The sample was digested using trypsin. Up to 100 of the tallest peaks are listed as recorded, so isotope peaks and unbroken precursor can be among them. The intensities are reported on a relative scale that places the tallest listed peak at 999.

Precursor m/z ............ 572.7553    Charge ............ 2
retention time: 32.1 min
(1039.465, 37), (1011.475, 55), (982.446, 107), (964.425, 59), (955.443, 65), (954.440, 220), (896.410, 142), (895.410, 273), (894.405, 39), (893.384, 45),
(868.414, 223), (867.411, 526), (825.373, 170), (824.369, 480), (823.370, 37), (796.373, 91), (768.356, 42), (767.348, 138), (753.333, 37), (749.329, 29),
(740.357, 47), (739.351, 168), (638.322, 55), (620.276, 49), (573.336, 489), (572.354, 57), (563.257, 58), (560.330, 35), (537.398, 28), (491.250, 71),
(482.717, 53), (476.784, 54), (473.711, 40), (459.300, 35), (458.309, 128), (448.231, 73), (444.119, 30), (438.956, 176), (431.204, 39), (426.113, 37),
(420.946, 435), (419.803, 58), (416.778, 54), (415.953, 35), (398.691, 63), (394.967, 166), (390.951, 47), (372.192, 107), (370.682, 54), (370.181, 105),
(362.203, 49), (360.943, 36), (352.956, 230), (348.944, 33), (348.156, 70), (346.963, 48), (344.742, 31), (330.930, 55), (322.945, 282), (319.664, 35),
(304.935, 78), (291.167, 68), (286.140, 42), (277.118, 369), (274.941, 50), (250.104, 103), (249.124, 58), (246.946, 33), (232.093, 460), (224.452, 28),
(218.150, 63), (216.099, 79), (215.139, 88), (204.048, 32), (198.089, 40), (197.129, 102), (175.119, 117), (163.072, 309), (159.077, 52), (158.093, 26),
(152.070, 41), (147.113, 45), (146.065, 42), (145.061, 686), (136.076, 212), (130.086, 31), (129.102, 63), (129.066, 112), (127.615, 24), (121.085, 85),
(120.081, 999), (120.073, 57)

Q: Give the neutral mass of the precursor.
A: M = (m/z − 1.00728) × 2 = 1143.496 Da.

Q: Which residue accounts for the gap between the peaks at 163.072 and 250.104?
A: Here the gap is 87.032, a match for serine (S) with its residue mass of 87.032.

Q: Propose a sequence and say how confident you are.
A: AGYRDGFGASGS
Probability: 99%
Competing matches: none

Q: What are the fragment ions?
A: {"120.081": "imm(F)", "121.085": "imm(F) isotope", "129.066": "b2+", "136.076": "imm(Y)", "145.061": "y2-H2O+", "146.065": "y2-H2O+ isotope", "159.077": "internal AS", "163.072": "y2+", "198.089": "internal GAS-H2O", "216.099": "internal GAS", "232.093": "y3-H2O+", "250.104": "y3+", "431.204": "b4-NH3+", "448.231": "b4+", "482.717": "b10-H2O++", "563.257": "b5+", "620.276": "b6+", "739.351": "a7+", "740.357": "a7+ isotope", "767.348": "b7+", "768.356": "b7+ isotope", "796.373": "a8+", "824.369": "b8+", "825.373": "b8+ isotope", "867.411": "a9+", "868.414": "a9+ isotope", "895.410": "b9+", "896.410": "b9+ isotope", "954.440": "a10+", "955.443": "a10+ isotope", "964.425": "b10-H2O+", "982.446": "b10+", "1039.465": "b11+"}

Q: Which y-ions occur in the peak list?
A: y2 and y3.